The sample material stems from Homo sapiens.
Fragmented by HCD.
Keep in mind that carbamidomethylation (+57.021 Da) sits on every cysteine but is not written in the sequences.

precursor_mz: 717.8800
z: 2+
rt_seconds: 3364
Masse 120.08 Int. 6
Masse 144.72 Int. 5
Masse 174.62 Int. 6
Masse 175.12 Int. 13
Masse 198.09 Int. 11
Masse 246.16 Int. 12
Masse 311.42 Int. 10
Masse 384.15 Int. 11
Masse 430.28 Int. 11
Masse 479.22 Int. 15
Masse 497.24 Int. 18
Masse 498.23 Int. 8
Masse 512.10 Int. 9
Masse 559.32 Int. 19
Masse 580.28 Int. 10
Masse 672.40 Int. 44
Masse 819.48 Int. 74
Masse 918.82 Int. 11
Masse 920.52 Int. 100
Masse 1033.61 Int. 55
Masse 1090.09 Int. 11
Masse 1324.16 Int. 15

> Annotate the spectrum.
{"y1": 175.12, "y2": 246.16, "y4": 430.28, "y5": 559.32, "y6": 672.40, "y7": 819.48, "y8": 920.52, "y9": 1033.61, "b3-H2O": 198.09, "b5-H2O": 384.15, "b6-H2O": 497.24, "immonium F": 120.08}

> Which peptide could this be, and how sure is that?
GSAGEITFLEALAR (fairly confident, 90%)